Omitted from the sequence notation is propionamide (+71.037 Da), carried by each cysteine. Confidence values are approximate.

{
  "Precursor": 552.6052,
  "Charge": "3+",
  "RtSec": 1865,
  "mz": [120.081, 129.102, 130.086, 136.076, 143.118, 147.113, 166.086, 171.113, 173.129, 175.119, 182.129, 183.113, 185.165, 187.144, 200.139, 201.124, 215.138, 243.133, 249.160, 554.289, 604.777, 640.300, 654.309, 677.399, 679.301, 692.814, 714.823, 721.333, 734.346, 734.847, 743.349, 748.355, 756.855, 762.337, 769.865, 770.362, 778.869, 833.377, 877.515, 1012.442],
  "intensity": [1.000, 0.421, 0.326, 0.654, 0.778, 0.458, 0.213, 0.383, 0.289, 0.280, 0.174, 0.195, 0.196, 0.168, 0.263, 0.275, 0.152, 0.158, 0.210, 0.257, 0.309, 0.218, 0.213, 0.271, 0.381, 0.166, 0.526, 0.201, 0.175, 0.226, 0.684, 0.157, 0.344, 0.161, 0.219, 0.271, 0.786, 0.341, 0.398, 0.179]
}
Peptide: VAGSVTELIQAAEAMK + a calcium ion in place of two protons (+37.947 Da) (site open), probability 0.40
Observed mass: 1654.794 Da
Ion assignments: 147.11 y1; 743.35 y14 2+; 778.87 y15 2+; 171.11 b2; 129.10 y1-H2O; 130.09 y1-NH3; 734.35 y14-H2O 2+; 769.87 y15-H2O 2+; 770.36 y15-NH3 2+; 143.12 a2; 200.14 a3; 734.85 y14-H2O 2+ M+1

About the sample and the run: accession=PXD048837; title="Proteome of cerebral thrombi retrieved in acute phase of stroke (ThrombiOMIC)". The biological material was derived from Homo sapiens. Recorded for this sample: material: cerebral thrombus; clinical group: acute ischemic stroke with large vessel occlusion; treatment: mechanical thrombectomy; extract: gel portion 130-40 kDa, in-gel tryptic digest. The sample was digested using trypsin. The instrument was Q Exactive, and the fragmentation method was HCD.